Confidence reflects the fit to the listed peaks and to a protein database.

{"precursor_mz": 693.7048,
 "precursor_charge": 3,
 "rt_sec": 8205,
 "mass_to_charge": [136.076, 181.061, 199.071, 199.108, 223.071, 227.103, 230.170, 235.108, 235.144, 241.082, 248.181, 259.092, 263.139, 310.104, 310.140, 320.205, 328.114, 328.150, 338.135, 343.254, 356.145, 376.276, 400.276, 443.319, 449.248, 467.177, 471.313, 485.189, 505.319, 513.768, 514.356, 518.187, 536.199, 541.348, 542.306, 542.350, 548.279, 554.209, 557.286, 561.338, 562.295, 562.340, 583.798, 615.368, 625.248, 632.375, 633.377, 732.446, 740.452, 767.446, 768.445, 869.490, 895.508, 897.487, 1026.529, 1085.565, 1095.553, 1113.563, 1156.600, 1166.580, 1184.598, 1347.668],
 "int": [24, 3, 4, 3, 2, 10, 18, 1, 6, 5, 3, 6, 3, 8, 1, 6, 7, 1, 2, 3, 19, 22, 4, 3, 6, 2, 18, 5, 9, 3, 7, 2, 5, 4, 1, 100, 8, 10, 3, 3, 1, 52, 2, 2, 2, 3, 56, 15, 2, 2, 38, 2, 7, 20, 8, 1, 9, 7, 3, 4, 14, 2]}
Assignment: [TMT6plex]-LGAAPEEESAYVAGEK[TMT6plex]
Probability correct: 0.99
Runners-up: nothing close
Precursor mass error: -0.6 ppm
Bonds covered: 14 of 15
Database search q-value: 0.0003
Protein: NSFL1 cofactor p47 (NSFL1C, Q9UNZ2)
Observed mass: 2078.093 Da
Residues whose order the peaks leave open: P5-E6
Fragment assignments: 376.276 [y1+]; 505.319 [y2+]; 562.340 [y3+]; 633.377 [y4+]; 732.446 [y5+]; 895.508 [y6+]; 343.254 [b1+]; 400.276 [b2+]; 471.313 [b3+]; 542.350 [b4+]; 768.445 [b6+]; 897.487 [b7+]; 1026.529 [b8+]; 1113.563 [b9+]; 1184.598 [b10+]; 1347.668 [b11+]; 615.368 [y4-H2O+]; 1095.553 [b9-H2O+]; 1166.580 [b10-H2O+]; 443.319 [a3+]; 514.356 [a4+]; 740.452 [a6+]; 869.490 [a7+]; 1085.565 [a9+]; 1156.600 [a10+]; 199.108 [internal PE-CO]; 227.103 [internal PE]; 235.108 [internal AY]; 235.144 [internal YV-CO]; 241.082 [internal EE-H2O]; 259.092 [internal EE]; 263.139 [internal YV]; 338.135 [internal PEE-H2O]; 356.145 [internal PEE]; 485.189 [internal PEEE]; 136.076 [immonium Y]; 230.170 [intact tag]

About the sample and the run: Organism(s): Homo sapiens. Experimental condition: material: lung tissue; clinical group: never-smoker lung adenocarcinoma without EGFR or ALK alteration; extract: tryptic peptides, high-pH reversed-phase fraction, global proteome; fraction: 23. Protease: trypsin. Setup: Q Exactive, HCD.